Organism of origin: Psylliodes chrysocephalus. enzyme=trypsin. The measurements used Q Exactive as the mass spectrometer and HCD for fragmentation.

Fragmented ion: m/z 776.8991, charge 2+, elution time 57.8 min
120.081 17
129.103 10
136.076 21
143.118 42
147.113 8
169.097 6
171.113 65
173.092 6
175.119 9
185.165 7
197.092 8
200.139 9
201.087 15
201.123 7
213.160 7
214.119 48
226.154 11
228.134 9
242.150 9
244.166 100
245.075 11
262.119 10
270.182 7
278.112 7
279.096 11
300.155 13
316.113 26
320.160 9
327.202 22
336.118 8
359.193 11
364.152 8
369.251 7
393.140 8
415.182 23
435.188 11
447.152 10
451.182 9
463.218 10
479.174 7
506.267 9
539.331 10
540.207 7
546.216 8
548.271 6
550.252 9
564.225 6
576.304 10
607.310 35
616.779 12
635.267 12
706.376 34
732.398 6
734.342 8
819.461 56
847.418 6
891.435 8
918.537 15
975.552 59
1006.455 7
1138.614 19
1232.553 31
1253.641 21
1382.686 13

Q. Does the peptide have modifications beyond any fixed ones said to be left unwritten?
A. Modifications to report: none.

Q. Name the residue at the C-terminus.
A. Lysine, i.e. K.

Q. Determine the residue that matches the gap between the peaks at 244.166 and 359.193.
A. Measured gap 115.027 versus residue mass 115.027: a match to aspartate (D).

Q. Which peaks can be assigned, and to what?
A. F immonium (120.081) | y1-18 (129.103) | Y immonium (136.076) | a2 (143.118) | y1 (147.113) | b2 (171.113) | internal AE-28 (173.092) | internal VI-28 (185.165) | internal AE (201.087) | internal VT (201.123) | internal VI (213.160) | y2-18 (226.154) | y2 (244.166) | internal ED (245.075) | internal GVI (270.182) | internal DY (279.096) | b3 (300.155) | internal AED (316.113) | internal YGV (320.160) | internal DYG (336.118) | y3 (359.193) | internal TFD (364.152) | internal GVIV (369.251) | b4 (415.182) | internal DYGV (435.188) | internal VTFD (463.218) | internal AEDY (479.174) | y5 (607.310) | b6 (635.267) | y6 (706.376) | b7 (734.342) | y7 (819.461) | b8 (847.418) | y8 (918.537) | y9 (975.552) | y10 (1138.614) | y11 (1253.641) | y12 (1382.686)

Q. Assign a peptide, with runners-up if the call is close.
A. VAEDYGVIVTFDPK - 99%

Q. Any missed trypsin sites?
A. No site was missed.